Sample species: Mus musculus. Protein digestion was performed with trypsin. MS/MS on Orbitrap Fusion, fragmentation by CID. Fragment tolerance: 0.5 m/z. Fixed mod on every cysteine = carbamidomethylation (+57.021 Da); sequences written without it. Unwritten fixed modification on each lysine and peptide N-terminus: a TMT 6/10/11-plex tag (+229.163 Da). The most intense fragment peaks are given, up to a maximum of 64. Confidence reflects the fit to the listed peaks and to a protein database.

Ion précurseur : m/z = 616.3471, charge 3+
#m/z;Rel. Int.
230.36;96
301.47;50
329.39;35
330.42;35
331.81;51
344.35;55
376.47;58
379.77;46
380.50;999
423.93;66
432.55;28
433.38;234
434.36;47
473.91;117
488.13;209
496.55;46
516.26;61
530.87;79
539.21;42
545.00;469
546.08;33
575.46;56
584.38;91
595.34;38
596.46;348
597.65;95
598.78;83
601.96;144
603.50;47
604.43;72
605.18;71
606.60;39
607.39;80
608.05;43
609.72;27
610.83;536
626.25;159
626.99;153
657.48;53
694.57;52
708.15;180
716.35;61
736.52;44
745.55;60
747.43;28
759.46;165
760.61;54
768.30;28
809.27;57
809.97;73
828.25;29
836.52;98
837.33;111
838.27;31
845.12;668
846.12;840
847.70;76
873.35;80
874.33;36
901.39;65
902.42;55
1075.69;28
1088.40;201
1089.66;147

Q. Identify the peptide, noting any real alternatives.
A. GKDSQNYYGK
Confidence: 99%

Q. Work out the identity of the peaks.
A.
b3++ or y4++: 380.50
y2: 433.38
y2 iso1: 434.36
b5++: 488.13
y7++ or b6++: 545.00
y3: 596.46
y3 iso1: 597.65
b7++ or b2-H2O: 626.25
b8++: 708.15
b9++: 736.52
y4 or b3: 759.46
y5: 873.35
y5 iso1: 874.33
y7: 1088.40

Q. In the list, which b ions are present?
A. b5, b8 and b9.

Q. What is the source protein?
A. Choline transporter-like protein 2 (Slc44a2, Q8BY89), residues 2 to 11.

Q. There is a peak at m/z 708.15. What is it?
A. m/z 708.15 is due to b8++, that is, the first 8 residues (GKDSQNYY), charge 2+.